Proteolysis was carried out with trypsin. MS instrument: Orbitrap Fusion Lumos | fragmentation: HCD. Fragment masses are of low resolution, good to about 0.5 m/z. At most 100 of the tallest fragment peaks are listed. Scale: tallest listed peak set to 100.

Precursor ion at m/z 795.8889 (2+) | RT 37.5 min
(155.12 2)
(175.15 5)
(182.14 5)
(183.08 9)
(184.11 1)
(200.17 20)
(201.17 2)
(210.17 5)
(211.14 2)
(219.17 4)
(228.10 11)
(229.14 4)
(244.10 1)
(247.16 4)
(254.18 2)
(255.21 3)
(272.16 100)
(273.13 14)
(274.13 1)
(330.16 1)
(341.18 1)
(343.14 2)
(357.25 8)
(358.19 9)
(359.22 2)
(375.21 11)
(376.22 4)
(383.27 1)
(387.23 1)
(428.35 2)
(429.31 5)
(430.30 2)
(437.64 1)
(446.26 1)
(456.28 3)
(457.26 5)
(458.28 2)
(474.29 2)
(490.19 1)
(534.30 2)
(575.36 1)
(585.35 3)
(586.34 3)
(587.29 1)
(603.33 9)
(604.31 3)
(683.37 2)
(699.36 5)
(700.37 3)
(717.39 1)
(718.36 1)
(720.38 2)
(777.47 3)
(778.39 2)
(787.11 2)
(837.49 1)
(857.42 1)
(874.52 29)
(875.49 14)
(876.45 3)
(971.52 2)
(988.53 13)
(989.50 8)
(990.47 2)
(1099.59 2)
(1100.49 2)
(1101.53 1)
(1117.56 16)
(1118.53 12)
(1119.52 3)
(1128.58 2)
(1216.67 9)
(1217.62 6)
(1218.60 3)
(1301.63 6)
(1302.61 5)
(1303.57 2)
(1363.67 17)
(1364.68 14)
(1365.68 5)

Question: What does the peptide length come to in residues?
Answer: A total of 13 residues.

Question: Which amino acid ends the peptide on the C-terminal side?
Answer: The residue is arginine (R).

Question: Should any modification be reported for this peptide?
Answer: No, there is none to report.

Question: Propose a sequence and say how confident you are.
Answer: QVFVENPGWFDPR
Conf.: confident, 99%
Next best: none found

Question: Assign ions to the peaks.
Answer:
* 175.15 = y1
* 200.17 = a2
* 210.17 = b2-18
* 228.10 = b2
* 255.21 = y2-17
* 272.16 = y2
* 357.25 = b3-18
* 358.19 = b3-17
* 359.22 = b3-17 M+1
* 375.21 = b3
* 387.23 = y3
* 456.28 = b4-18
* 457.26 = b4-17
* 458.28 = b4-17 M+1
* 534.30 = y4
* 585.35 = b5-18
* 603.33 = b5
* 604.31 = b5 M+1
* 699.36 = b6-18
* 717.39 = b6
* 720.38 = y5
* 777.47 = y6
* 778.39 = y6 M+1
* 787.11 = prec-18(2+)
* 874.52 = y7
* 875.49 = y7 M+1
* 988.53 = y8
* 989.50 = y8 M+1
* 1117.56 = y9
* 1118.53 = y9 M+1
* 1216.67 = y10
* 1217.62 = y10 M+1
* 1301.63 = b11-18
* 1363.67 = y11
* 1364.68 = y11 M+1

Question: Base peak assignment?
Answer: mz=272.16; ion=y2; description=the last 2 residues (PR), charge 1+

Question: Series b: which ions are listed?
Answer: b2, b3, b5 and b6.

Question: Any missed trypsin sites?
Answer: No.